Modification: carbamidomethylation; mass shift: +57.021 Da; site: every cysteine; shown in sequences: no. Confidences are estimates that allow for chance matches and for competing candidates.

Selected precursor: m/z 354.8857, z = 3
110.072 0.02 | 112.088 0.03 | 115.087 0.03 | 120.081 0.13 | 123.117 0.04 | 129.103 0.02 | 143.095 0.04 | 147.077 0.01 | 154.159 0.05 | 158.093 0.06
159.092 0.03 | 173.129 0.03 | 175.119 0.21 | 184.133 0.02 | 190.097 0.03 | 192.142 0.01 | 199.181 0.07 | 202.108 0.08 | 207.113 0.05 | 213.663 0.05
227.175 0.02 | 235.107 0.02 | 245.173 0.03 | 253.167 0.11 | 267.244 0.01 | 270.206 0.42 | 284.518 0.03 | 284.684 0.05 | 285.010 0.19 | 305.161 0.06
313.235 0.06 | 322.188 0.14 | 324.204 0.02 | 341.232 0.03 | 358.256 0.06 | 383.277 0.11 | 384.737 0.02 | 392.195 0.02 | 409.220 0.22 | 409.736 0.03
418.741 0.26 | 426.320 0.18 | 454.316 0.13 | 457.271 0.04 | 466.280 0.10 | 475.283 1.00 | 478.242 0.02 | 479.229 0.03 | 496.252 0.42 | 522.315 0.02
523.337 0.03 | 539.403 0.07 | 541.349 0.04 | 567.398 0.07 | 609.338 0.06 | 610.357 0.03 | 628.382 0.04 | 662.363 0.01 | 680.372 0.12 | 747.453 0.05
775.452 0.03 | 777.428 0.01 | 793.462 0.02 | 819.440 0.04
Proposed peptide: LLRALSSFR [near certain]
Formula: C48H83N15O12
Calculated mass: 1061.6346 Da
Precursor mass error: +0.7 ppm
Intensity explained: 67%
Cleavages seen: 8 of 8
Residues whose order the peaks leave open: none
Annotation: y(8)++ (475.283), y(4) (496.252), y(7)++ (418.741), y(3) (409.220), y(1) (175.119), a(4) (426.320), y(2) (322.188), b(4) (454.316), immonium F (120.081), y(6) (680.372), b(3) (383.277), y(8)-H2O++ (466.280), a(2) (199.181), a(5) (539.403), b(5) (567.398), y(1)-NH3 (158.093), y(2)-NH3 (305.161), y(5) (609.338), internal SF-CO (207.113), y(4)-NH3 (479.229), internal LRA (341.232), immonium R-NH3 (112.088), y(7)-H2O++ (409.736), internal SF (235.107), y(4)-H2O (478.242), b(2) (227.175), y(3)-NH3 (392.195), y(6)-H2O (662.363), b(3)++ (192.142)

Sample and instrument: Source species: Homo sapiens. Protease for the digest: trypsin. The spectra were recorded with HCD fragmentation.